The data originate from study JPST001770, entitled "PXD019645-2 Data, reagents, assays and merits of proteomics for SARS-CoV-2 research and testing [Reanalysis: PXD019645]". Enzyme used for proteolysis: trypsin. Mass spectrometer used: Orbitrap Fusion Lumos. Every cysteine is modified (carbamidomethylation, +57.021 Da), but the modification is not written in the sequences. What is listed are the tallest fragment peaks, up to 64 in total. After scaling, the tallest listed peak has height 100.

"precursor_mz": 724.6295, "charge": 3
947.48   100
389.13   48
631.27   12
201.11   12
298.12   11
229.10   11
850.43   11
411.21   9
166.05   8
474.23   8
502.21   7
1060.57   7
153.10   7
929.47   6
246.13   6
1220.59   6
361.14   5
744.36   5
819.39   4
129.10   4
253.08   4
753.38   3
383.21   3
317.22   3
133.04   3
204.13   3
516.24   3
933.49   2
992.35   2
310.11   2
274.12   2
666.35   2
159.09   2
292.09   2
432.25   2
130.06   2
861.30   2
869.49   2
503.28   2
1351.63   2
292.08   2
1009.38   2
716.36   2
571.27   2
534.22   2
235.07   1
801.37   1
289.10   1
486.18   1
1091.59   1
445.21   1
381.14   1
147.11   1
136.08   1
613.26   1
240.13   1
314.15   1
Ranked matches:
1. KEEEDDDMKELENWAGSM[Oxidation] (prob. 90%)
PTMs: oxidation on M18
Formula: C88H134N22O38S2
Monoisotopic mass: 2170.8671 Da
Order taken from the database: K1-D7, K9-W14
Explained peaks:
mz,ion
159.09,immonium W
166.05,y1
235.07,y2-18
240.13,b2-18
253.08,y2
292.09,y3-18
310.11,y3
381.14,y4
861.30,b7
992.35,b8